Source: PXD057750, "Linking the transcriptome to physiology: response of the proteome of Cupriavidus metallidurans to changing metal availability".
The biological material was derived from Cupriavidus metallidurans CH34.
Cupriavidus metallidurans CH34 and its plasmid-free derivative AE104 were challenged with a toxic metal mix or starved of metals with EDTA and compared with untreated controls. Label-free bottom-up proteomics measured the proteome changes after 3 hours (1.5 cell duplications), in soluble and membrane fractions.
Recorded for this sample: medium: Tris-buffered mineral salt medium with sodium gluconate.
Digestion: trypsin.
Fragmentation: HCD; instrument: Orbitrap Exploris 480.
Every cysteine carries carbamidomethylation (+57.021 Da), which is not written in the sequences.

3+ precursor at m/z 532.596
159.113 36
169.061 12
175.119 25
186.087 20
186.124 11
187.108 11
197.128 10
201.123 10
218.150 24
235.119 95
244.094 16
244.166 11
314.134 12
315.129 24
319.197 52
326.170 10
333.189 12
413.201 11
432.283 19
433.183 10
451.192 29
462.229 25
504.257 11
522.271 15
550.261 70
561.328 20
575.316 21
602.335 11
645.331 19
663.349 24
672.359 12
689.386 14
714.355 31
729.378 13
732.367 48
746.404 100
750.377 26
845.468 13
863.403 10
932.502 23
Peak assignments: 175.119 -> y1 +R, 333.189 -> y3 +TG, 462.229 -> y4 +E, 575.316 -> y5 +L, 863.403 -> y7 +CQ, 186.124 -> b2 +GK, 602.335 -> b6
Candidate: GKVSMVMCQLETGR
Chance of being right: 0.90
PTMs: only the fixed ones
Elemental formula: C64H114N20O21S3
Monoisotopic mass: 1594.7630 Da
Intensity explained: 12%
Cleavages seen: 7 of 13
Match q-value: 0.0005
From protein: Ribosomal large subunit pseudouridine synthase D (rluD, Q1LNP0)
Organism: Cupriavidus metallidurans
Measured neutral mass: 1594.766 Da
Residues the ladder does not order: G1-K2, V3-V6, C8-Q9, T12-G13
Another precursor seems to contribute: HPSEVLSVGQEITAK [z=3] - 218.150 -> y2, 235.119 -> b2, 319.197 -> y3, 432.283 -> y4, 451.192 -> b4, 550.261 -> b5, 561.328 -> y5, 663.349 -> b6, 689.386 -> y6, 746.404 -> y7, 750.377 -> b7, 845.468 -> y8, 932.502 -> y9